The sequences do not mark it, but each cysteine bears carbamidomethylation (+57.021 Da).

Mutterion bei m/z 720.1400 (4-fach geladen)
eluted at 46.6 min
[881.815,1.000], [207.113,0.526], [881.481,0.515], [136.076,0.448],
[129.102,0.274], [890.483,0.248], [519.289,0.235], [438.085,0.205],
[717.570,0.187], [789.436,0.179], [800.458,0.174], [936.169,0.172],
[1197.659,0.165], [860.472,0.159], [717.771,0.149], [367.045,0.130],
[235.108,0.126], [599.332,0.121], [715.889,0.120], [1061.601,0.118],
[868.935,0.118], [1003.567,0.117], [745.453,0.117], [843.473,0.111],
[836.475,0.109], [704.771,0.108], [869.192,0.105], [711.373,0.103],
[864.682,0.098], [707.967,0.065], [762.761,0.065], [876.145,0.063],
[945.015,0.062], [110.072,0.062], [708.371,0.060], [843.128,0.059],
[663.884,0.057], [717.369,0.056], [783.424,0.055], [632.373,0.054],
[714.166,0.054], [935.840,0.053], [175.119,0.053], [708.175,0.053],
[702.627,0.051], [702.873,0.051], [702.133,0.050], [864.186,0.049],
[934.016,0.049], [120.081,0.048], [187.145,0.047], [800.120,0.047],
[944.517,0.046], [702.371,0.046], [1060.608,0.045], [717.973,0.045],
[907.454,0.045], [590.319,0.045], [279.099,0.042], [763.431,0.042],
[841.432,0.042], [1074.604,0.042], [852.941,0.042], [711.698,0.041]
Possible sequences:
#1 AYDELRLQSEAFKKHSLDLLSKER with an M+1 precursor (confidence 90%)
Mods: none
Explained intensity: 59%
Bond coverage: 13 of 23
Organism: Homo sapiens
Neutral mass: 2876.531 Da (M+1 peak)
Stretches of unproven order: L5-Q8, S9-E10, A11-K14, S16-L17, S21-E23
Ion assignments:
110.072,H immonium
120.081,F immonium
136.076,Y immonium
175.119,y1
207.113,a2
235.108,b2
279.099,internal YD
519.289,y4
590.319,y10-H2O²⁺
599.332,y10²⁺
632.373,y5
711.373,b18³⁺
745.453,y6
800.120,y20³⁺
800.458,y20³⁺ isotope
836.475,y14²⁺
843.128,y21³⁺
843.473,y7-NH3
860.472,y7
881.481,y22³⁺
881.815,y22³⁺ isotope
935.840,y23³⁺
936.169,y23³⁺ isotope
944.517,y16²⁺
945.015,y16²⁺ isotope
1060.608,y9
1197.659,y10

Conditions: The sample was taken from Homo sapiens. Protein digestion was performed with trypsin. Precursor fragmentation: HCD.